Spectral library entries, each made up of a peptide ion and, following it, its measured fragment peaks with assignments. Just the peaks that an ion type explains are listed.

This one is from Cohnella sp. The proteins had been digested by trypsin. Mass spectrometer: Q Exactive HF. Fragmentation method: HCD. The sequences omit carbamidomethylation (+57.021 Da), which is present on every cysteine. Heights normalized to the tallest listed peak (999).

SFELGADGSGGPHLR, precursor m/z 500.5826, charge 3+
102.056 121 = immonium E, 110.072 147 = immonium H, 120.081 999 = immonium F, 175.120 356 = y1, 207.113 833 = a2
235.108 360 = b2, 244.094 101 = internal-GAD, 288.204 91 = y2, 364.149 122 = b3, 390.709 134 = y8++
448.224 142 = y9++, 512.252 234 = y11++, 568.796 92 = y12++, 636.363 164 = y6, 780.412 152 = y8
895.445 140 = y9
Probability: 0.99

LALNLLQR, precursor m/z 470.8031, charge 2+
101.071 121 = immonium Q, 157.134 859 = a2, 158.093 62 = y1-NH3, 175.120 387 = y1, 185.129 830 = b2
200.140 56 = internal-LN-CO, 228.135 219 = internal-LN, 286.151 65 = y2-NH3, 299.173 48 = internal-ALN, 303.179 221 = y2
341.217 77 = internal-LNL, 370.230 58 = y6-NH3++, 399.236 48 = y3-NH3, 412.258 62 = b4, 416.263 375 = y3
529.347 381 = y4, 626.366 84 = y5-NH3, 643.389 939 = y5, 739.447 53 = y6-NH3, 756.475 999 = y6
810.483 49 = y7-NH3, 827.511 435 = y7
Probability: 0.99